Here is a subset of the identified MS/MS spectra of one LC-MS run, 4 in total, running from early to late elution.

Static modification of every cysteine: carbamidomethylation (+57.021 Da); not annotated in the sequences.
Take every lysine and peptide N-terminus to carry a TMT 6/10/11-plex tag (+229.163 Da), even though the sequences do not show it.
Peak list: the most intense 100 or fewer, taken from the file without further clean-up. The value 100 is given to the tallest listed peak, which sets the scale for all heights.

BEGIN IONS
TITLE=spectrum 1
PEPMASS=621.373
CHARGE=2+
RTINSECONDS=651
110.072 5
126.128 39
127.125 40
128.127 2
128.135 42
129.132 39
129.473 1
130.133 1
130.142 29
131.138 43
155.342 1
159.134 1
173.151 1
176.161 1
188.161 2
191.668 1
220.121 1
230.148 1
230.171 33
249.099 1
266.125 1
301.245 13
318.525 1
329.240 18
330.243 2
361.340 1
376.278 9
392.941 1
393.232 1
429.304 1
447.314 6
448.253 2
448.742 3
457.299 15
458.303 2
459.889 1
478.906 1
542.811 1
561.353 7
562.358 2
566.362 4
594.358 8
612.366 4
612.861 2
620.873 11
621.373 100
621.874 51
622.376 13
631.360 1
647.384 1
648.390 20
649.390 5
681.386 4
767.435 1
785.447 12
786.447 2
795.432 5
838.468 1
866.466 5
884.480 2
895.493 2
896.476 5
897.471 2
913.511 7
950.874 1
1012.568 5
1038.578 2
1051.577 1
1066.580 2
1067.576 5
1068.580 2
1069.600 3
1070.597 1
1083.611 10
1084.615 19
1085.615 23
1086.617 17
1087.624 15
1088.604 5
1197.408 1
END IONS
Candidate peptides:
1. VQHSNAK (0.99)
Calculated monoisotopic mass: 1240.7294 Da
Assignments:
110.072	H immonium
126.128	reporter ion
127.125	reporter ion
128.127	reporter ion
128.135	reporter ion
129.132	reporter ion
130.133	reporter ion
130.142	reporter ion
131.138	reporter ion
230.171	tag ion
266.125	int QH
301.245	a1
329.240	b1
330.243	b1 13C
376.278	y1
393.232	y5^2
429.304	a2
447.314	y2
448.253	y6-H2O^2
448.742	y6-NH3^2
457.299	b2
458.303	b2 13C
561.353	y3
562.358	y3 13C
566.362	a3
594.358	b3
612.366	precursor-H2O^2
621.373	precursor^2
621.874	precursor^2 13C
622.376	precursor^2 13C2
631.360	y4-NH3
648.390	y4
649.390	y4 13C
681.386	b4
767.435	y5-H2O
785.447	y5
786.447	y5 13C
795.432	b5
866.466	b6
895.493	y6-H2O
896.476	y6-NH3
897.471	y6-NH3 13C
913.511	y6

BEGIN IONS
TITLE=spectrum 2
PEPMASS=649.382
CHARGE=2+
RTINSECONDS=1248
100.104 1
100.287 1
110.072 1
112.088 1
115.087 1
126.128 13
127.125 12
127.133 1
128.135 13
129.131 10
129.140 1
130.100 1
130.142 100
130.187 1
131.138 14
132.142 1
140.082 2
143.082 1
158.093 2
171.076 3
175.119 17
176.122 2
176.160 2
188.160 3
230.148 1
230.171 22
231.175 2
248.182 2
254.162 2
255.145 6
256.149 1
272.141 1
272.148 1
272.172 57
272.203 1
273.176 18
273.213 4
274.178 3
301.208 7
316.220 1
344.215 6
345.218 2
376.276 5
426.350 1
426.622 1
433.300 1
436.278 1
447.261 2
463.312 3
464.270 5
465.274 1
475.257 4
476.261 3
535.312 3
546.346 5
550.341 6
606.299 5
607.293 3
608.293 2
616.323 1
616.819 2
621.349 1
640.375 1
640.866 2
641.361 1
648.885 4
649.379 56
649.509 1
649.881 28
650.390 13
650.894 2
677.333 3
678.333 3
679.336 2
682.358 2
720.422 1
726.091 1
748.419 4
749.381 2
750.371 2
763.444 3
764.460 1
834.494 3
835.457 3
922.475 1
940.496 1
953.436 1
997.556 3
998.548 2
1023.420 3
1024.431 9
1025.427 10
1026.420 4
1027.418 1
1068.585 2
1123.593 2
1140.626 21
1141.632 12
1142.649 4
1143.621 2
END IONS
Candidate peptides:
1. AYANVSSK (0.99)
Calculated monoisotopic mass: 1296.7443 Da
Assignments:
126.128	reporter ion
127.125	reporter ion
127.133	reporter ion
128.135	reporter ion
129.131	reporter ion
129.140	reporter ion
130.142	reporter ion
131.138	reporter ion
132.142	reporter ion 13C
230.171	tag ion
231.175	tag ion 13C
273.213	a1
301.208	b1
376.276	y1
436.278	a2
463.312	y2
464.270	b2
465.274	b2 13C
535.312	b3
550.341	y3
640.375	precursor-H2O^2
640.866	precursor-NH3^2
649.379	precursor^2
649.881	precursor^2 13C
720.422	a5
748.419	b5
763.444	y5
834.494	y6
835.457	b6
922.475	b7
997.556	y7

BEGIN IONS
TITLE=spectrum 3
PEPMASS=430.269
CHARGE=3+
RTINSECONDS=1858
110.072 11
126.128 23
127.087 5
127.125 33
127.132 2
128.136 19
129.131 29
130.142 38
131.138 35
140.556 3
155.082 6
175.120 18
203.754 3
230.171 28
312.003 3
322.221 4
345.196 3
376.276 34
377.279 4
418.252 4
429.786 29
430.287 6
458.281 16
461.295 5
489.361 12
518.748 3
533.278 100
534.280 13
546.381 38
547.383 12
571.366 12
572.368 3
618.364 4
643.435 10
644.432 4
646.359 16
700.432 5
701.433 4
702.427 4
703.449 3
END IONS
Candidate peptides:
1. STDLPGLK (0.99)
Calculated monoisotopic mass: 1287.7804 Da
Assignments:
126.128	reporter ion
127.087	int PG-CO
127.125	reporter ion
127.132	reporter ion
128.136	reporter ion
129.131	reporter ion
130.142	reporter ion
131.138	reporter ion
155.082	int PG
230.171	tag ion
322.221	y4^2
376.276	y1
377.279	y1 13C
418.252	b2
489.361	y2
533.278	b3
534.280	b3 13C
546.381	y3
547.383	y3 13C
618.364	a4
643.435	y4
644.432	y4 13C
646.359	b4

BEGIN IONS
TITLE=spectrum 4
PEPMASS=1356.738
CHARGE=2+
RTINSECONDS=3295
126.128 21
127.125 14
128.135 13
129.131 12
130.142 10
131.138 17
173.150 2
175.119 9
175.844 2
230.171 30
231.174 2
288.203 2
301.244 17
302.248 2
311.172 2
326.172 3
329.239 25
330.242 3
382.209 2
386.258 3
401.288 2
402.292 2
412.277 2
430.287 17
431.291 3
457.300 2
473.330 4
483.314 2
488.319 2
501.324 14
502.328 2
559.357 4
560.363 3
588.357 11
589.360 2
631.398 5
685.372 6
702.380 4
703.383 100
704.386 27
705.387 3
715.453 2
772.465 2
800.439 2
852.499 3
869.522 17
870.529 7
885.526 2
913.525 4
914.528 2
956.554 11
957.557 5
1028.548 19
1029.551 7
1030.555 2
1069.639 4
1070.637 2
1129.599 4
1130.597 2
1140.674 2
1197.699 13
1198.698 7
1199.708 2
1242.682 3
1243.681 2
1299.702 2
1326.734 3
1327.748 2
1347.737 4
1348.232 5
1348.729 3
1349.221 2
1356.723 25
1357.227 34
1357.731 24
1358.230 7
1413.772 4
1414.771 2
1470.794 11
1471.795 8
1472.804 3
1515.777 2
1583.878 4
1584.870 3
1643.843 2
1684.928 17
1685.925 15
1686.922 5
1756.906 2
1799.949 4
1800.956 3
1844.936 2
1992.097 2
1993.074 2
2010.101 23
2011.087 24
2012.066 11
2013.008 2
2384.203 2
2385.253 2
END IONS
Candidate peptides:
1. VTASDPLDTLGSEGALSPGGVASLLR (0.99)
Calculated monoisotopic mass: 2711.4544 Da
Assignments:
126.128	reporter ion
127.125	reporter ion
128.135	reporter ion
129.131	reporter ion
130.142	reporter ion
131.138	reporter ion
175.119	y1
230.171	tag ion
231.174	tag ion 13C
288.203	y2
301.244	a1
302.248	a1 13C
311.172	int PGGV
326.172	int DPL
329.239	b1
330.242	b1 13C
382.209	int PGGVA
401.288	y3
402.292	a2
412.277	b2-H2O
430.287	b2
431.291	b2 13C
473.330	a3
483.314	b3-H2O
488.319	y4
501.324	b3
502.328	b3 13C
559.357	y5
560.363	a4
588.357	b4
589.360	b4 13C
685.372	b5-H2O
703.383	b5
704.386	b5 13C
705.387	b5 13C2
715.453	y7
772.465	y8
800.439	b6
852.499	y9-NH3
869.522	y9
870.529	y9 13C
885.526	a7
913.525	b7
914.528	b7 13C
956.554	y10
957.557	y10 13C
1028.548	b8
1029.551	b8 13C
1030.555	b8 13C2
1069.639	y11
1070.637	y11 13C
1129.599	b9
1130.597	b9 13C
1140.674	y12
1197.699	y13
1198.698	y13 13C
1199.708	y13 13C2
1242.682	b10
1243.681	b10 13C
1299.702	b11
1326.734	y14
1327.748	y14 13C
1347.737	precursor-H2O^2
1348.232	precursor-H2O^2 13C
1348.729	precursor-H2O^2 13C2
1349.221	precursor-H2O^2 13C3
1413.772	y15
1414.771	y15 13C
1470.794	y16
1471.795	y16 13C
1472.804	y16 13C2
1515.777	b13
1583.878	y17
1584.870	y17 13C
1643.843	b15
1684.928	y18
1685.925	y18 13C
1686.922	y18 13C2
1756.906	b16
1799.949	y19
1800.956	y19 13C
1992.097	y21-H2O
1993.074	y21-NH3
2010.101	y21

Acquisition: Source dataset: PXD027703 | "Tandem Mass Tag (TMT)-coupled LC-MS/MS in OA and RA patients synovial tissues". Source organism: Homo sapiens. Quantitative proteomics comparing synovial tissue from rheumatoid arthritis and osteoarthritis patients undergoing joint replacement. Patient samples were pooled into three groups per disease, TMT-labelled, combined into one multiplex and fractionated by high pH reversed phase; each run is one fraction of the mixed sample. Synovial tissue lysed in SDT buffer (SDS, Tris, DTT), trypsin digestion, TMT labelling, high pH reversed-phase fractionation into fractions, LC-MS/MS on Q Exactive. Experimental condition: run type: fraction series; material: synovial tissue; mixed groups: rheumatoid arthritis pools and osteoarthritis pools; extract: high pH reversed-phase peptide fraction. The peptides come from proteins digested with trypsin. MS/MS on Q Exactive, fragmentation by HCD.